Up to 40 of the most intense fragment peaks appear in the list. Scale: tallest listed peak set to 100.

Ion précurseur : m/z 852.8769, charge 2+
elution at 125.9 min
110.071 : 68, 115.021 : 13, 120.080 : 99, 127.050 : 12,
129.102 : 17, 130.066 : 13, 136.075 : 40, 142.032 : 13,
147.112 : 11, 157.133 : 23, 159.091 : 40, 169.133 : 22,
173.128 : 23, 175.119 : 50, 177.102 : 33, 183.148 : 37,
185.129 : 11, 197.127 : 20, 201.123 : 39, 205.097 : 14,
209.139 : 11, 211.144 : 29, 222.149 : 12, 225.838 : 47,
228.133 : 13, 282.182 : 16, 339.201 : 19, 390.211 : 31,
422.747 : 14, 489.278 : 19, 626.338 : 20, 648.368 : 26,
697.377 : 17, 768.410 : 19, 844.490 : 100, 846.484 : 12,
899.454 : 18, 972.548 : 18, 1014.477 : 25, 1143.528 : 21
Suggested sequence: GFGNWEDMAAHVGASR 99%
Elemental formula: C73H105N23O23S; Monoisotopic mass: 1703.7474 Da; Precursor error: -4.8 ppm; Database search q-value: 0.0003; From protein: Transcriptional adapter 2-beta (TADA2B, Q86TJ2); Location: 86-101; Taxon: Homo sapiens; Observed mass: 1703.739 Da; Termini: one end was not made by the enzyme; Residues whose order the peaks leave open: G1-F2, G3-W5, G13-S15
Fragment ions:
110.071 : 68 H immonium, 115.021 : 13 n/a, 120.080 : 99 F immonium, 127.050 : 12 n/a,
129.102 : 17 n/a, 130.066 : 13 n/a, 136.075 : 40 n/a, 142.032 : 13 n/a,
147.112 : 11 n/a, 157.133 : 23 n/a, 159.091 : 40 W immonium, 169.133 : 22 n/a,
173.128 : 23 n/a, 175.119 : 50 y1, 177.102 : 33 a2, 183.148 : 37 n/a,
185.129 : 11 n/a, 197.127 : 20 n/a, 201.123 : 39 n/a, 205.097 : 14 b2,
209.139 : 11 n/a, 211.144 : 29 n/a, 222.149 : 12 n/a, 225.838 : 47 n/a,
228.133 : 13 internal-VGA, 282.182 : 16 n/a, 339.201 : 19 n/a, 390.211 : 31 y4,
422.747 : 14 n/a, 489.278 : 19 y5, 626.338 : 20 y6, 648.368 : 26 n/a,
697.377 : 17 y7, 768.410 : 19 y8, 844.490 : 100 n/a, 846.484 : 12 n/a,
899.454 : 18 y9, 972.548 : 18 n/a, 1014.477 : 25 y10, 1143.528 : 21 y11

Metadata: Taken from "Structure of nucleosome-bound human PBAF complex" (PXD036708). Species: Homo sapiens. Structural study of the recombinant 13-subunit human PBAF chromatin remodeling complex bound to an in vitro acetylated nucleosome in the ADP-BeF3 state. Cross-linking mass spectrometry of the PBAF-nucleosome complex supported cryo-EM model building; the three runs are repeat injections of one cross-linked sample. PBAF (expressed in Expi293F cells) mixed 1:1 with acetylated nucleosome plus ADP-BeF3, cross-linked with DSS, acetone precipitated, reduced, alkylated, trypsin digested, C18 desalted; EASY-nLC, Q Exactive DDA, pLink2 analysis. Conditions of this sample: strain: Expi293F; material: purified recombinant PBAF complex bound to acetylated nucleosome; treatment: DSS cross-linking with ADP-BeF3. Digestion enzyme: trypsin. For these measurements the instrument was Q Exactive and fragmentation was done by HCD.